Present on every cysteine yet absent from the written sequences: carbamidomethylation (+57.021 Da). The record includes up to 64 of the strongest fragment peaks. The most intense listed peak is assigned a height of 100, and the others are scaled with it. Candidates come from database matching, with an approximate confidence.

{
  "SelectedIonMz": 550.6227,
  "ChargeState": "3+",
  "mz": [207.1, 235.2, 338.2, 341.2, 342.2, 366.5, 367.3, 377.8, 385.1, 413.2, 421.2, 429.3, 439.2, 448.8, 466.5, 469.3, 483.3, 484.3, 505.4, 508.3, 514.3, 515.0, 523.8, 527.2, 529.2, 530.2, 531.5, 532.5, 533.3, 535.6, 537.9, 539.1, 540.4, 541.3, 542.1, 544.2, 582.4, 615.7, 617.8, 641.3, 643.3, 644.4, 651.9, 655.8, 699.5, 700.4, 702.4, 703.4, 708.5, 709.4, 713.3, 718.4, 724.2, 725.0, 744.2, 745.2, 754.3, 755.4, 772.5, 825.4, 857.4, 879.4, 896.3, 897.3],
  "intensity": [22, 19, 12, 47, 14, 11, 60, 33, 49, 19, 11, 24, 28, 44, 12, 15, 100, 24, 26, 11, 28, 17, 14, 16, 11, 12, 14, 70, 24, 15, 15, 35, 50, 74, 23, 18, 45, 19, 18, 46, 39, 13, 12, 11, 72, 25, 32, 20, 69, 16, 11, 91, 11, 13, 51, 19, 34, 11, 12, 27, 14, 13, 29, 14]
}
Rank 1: SFYEANLALTAQPPK [99%]
Mods: none; Intensity explained: 31%; Neutral mass: 1648.846 Da; Order taken from the database: S1-F2, Y3-E4, A5-A8, P13-K15
Fragment matches: 708.5 (y13++); 540.4 (y5+); 341.2 (y3+); 641.3 (y6+); 582.4 (b11-H2O++); 448.8 (b8++); 754.3 (y7+); 377.8 (y7++); 896.3 (b8+); 825.4 (b7+ or y8+); 505.4 (b9++); 207.1 (a2+); 235.2 (b2+); 413.2 (y8++ or b7++); 527.2 (b4+); 469.3 (y4+); 897.3 (b8+ iso1); 755.4 (y7+ iso1)

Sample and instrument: Origin (species): Ceratopteris richardii. Conditions of this sample: run type: fraction series; material: frond extract; extract: native extract, size exclusion chromatography. The protease used was trypsin. MS used: Orbitrap Fusion. Expect fragment mass errors of up to 0.5 m/z.